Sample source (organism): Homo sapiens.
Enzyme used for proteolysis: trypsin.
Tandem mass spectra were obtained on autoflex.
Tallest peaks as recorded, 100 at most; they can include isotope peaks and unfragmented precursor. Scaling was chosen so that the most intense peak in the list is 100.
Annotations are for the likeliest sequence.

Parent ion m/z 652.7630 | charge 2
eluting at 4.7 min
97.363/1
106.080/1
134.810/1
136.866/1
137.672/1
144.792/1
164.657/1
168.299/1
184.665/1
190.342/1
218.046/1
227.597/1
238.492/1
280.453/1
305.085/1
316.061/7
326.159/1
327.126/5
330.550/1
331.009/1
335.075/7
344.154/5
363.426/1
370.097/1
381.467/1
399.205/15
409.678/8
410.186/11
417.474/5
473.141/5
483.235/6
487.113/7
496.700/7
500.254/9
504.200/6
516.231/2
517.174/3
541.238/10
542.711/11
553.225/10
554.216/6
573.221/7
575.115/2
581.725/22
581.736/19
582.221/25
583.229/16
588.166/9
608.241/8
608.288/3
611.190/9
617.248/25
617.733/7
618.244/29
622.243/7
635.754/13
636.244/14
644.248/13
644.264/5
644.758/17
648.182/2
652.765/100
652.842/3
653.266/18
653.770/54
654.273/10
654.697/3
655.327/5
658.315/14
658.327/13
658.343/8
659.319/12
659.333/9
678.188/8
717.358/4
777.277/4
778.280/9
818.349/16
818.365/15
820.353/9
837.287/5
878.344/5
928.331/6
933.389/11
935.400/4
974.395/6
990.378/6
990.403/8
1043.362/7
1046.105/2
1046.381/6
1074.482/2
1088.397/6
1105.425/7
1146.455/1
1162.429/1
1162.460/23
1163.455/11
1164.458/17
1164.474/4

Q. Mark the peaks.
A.
399.205  y3 +HSR
500.254  y4 +T
658.327  y6 +GT
818.365  y7 +C[+57.0215]
409.678  y7++
933.389  y8 +D
990.403  y9 +G
1105.425  y10 +D
553.225  y10++
1162.460  y11 +G
581.736  y11++
617.248  y12++ +A
483.235  y4-NH3
1088.397  y10-NH3
573.221  y11-NH3++
608.241  y12-H2O++
644.248  p-NH3++
652.765  p++
653.266  p++ M+1
659.333  y6 M+1
1163.455  y11 M+1

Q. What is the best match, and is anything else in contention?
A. AAGDGDC[+57.0215]GTTHSR
ID confidence: very strong

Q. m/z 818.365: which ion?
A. m/z: 818.365 | Ion: y7 | Description: the last 7 residues (CGTTHSR), charge 1+

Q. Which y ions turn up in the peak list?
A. y3, y4, y6, y7, y8, y9, y10, y11 and y12.